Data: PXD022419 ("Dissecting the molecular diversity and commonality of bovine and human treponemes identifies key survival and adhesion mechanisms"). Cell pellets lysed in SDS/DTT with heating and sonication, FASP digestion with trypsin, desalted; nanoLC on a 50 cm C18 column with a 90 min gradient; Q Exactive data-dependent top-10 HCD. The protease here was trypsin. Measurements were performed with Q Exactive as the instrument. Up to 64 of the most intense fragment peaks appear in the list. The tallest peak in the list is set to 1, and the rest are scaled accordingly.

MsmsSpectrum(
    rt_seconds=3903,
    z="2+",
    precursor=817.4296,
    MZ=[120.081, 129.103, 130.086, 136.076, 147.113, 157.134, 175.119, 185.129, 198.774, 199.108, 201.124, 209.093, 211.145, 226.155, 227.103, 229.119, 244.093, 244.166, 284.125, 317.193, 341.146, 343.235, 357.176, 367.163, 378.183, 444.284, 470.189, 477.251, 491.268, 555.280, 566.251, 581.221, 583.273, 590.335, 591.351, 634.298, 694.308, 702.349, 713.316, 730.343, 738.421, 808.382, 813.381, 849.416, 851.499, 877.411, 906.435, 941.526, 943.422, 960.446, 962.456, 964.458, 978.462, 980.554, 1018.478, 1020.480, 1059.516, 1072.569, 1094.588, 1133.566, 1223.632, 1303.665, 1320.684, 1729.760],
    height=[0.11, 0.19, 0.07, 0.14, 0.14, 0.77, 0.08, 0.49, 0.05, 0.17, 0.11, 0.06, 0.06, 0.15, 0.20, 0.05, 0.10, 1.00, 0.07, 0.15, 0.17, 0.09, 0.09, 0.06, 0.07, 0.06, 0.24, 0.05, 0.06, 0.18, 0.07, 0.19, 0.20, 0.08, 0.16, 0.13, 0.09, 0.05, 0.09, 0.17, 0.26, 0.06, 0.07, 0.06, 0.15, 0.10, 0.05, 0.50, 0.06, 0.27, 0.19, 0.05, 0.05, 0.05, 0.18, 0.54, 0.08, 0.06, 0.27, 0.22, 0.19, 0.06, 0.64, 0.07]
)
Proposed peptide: ALEPENELFFTVPK, secure
Mods: none
Molecular formula: C77H116N16O23
Matched intensity: 60%
Bonds covered: 12 of 13
Source protein: DNA ligase (ligA, A0A0B7GSA1)
Protein positions: 42-55
Observed mass: 1632.845 Da
Assigned peaks:
120.081 → imm F
129.103 → y1-H2O
130.086 → y1-NH3
147.113 → y1
157.134 → a2
185.129 → b2
199.108 → int. EP-CO
201.124 → int. TV
209.093 → int. EP-H2O
226.155 → y2-H2O
227.103 → int. EP
244.093 → int. EN
244.166 → y2
341.146 → int. PEN
343.235 → y3
357.176 → int. NEL
444.284 → y4
470.189 → int. EPEN
583.273 → int. PENEL
591.351 → y5
730.343 → int. PENELF
738.421 → y6
851.499 → y7
980.554 → y8
1094.588 → y9
1223.632 → y10
1303.665 → y11-NH3
1320.684 → y11